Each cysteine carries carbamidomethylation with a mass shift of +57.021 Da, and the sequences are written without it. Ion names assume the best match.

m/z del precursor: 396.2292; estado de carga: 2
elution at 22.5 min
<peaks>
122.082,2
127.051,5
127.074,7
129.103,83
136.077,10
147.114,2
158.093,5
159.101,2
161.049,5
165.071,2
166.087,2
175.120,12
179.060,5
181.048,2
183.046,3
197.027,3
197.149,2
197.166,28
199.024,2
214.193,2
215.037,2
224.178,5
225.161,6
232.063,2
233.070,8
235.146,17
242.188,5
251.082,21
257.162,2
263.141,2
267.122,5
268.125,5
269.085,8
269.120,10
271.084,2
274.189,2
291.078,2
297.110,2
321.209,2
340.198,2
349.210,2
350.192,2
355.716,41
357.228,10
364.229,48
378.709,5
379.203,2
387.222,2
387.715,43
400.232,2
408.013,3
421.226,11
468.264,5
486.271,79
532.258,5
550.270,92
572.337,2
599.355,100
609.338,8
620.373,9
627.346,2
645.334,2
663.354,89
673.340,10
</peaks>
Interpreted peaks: y1-NH3 158.09, y1 175.12, a2 214.19, b2-H2O 224.18, b2-NH3 225.16, b2 242.19, y2-NH3 257.16, y4-NH3(2+) 267.12, y2 274.19, y3-CH4SO 357.23, prec-CH4SO(2+) 364.23, prec-H2O(2+) 387.22, prec-NH3(2+) 387.72, y3 421.23, y4-CH4SO 486.27, y4-H2O 532.26, y4 550.27, y5-CH4SO 599.36, y5 663.35
Potential peptides:
1. KIEM[Oxidation]VR, 99%
Mods: oxidation on M4 | Calculated mass: 790.4371 Da | Error: +8.5 ppm | Protein match: 14-3-3 protein gamma (YWHAG, P61981) | Residues: 78-83 | Organism: Homo sapiens | Measured neutral mass: 790.444 Da

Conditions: The sample is from Homo sapiens. Digestion protease: trypsin. Fragmentation method: HCD.